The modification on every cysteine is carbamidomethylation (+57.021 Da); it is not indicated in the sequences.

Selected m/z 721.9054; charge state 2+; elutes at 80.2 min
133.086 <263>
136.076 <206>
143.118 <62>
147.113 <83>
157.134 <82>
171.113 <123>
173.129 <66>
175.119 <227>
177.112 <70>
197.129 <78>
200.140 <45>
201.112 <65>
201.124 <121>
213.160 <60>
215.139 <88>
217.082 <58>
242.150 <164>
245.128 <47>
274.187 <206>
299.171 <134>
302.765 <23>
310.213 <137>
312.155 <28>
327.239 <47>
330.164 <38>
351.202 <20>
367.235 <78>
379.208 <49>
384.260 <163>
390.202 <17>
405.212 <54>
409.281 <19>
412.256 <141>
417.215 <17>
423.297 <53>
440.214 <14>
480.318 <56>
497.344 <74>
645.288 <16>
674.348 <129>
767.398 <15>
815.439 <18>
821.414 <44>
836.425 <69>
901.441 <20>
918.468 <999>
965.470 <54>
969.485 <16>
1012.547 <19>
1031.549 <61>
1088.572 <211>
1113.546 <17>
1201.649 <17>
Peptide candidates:
  LGALGLPFPSTDVR	0.99
Molecular formula: C66H107N17O19; Theoretical neutral mass: 1441.7929 Da; Intensity explained: 57%; Bonds covered: 9 of 13; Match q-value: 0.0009
Marked peaks: 143.118 is a2, 171.113 is b2, 175.119 is y1, 217.082 is int. TD, 242.150 is b3, 245.128 is int. PF, 274.187 is y2, 299.171 is int. GALG, 384.260 is a5, 412.256 is b5, 645.288 is int. PFPSTD, 674.348 is y6, 821.414 is y7, 901.441 is y8-NH3, 918.468 is y8, 1031.549 is y9, 1088.572 is y10, 1201.649 is y11

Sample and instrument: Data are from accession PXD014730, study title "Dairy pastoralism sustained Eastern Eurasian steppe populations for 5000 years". Conditions of this sample: organism: Homo sapiens (ancient); material: dental calculus; extract: demineralized, SP3 protein extraction. Protease: trypsin. Instrument = Q Exactive.